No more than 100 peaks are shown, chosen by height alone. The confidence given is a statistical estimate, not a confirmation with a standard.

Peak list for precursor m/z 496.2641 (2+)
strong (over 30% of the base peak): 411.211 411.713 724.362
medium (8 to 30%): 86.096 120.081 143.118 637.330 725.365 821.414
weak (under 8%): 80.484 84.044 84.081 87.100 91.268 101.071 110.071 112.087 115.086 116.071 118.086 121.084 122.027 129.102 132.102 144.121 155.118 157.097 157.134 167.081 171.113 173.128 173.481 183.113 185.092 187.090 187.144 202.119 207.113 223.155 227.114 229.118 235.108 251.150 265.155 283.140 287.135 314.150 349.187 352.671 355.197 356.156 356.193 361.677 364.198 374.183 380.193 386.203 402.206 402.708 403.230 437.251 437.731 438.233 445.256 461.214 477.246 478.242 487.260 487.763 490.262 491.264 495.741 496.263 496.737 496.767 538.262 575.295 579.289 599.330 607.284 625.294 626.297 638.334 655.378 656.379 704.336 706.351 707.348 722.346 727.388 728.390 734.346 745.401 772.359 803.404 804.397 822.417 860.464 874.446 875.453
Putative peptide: GLPSFSREV
Conf.: secure, 99%
Alternative assignments: nothing close
Mods: none
Chemical formula: C44H70N12O14
Matched intensity: 83%
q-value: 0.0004
Observed mass: 990.514 Da
Residues the ladder does not order: G1-L2
What each peak is: imm. E-H2O (84.044); imm. L/I (86.096); imm. L/I M+1 (87.100); imm. R-NH3 (112.087); y1 (118.086); imm. F (120.081); imm. F M+1 (121.084); a2 (143.118); a2 M+1 (144.121); int PS-CO (157.097); int PS-H2O (167.081); b2 (171.113); int PS (185.092); int SF-CO (207.113); y2-H2O (229.118); int SF (235.108); b4 (355.197); b7-H2O++ (364.198); y3-NH3 (386.203); y7-H2O++ (402.206); y7-H2O++ M+1 (402.708); y3 (403.230); y7++ (411.211); y7++ M+1 (411.713); int SFSR (478.242); precursor-H2O++ (487.260); precursor-H2O++ M+1 (487.763); y4 (490.262); y4 M+1 (491.264); precursor++ (496.263); precursor++ M+1 (496.767); int PSFSR (575.295); y5 (637.330); y5 M+1 (638.334); int PSFSRE (704.336); y6-H2O (706.351); y6 (724.362); y6 M+1 (725.365); b7-H2O (727.388); b7-H2O M+1 (728.390); b7 (745.401); y7-H2O (803.404); y7 (821.414); y7 M+1 (822.417); b8 (874.446); b8 M+1 (875.453)

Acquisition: Origin (species): Homo sapiens. Digestion protocol: none (no protease). Fragment spectra were generated by HCD and measured on Orbitrap Fusion.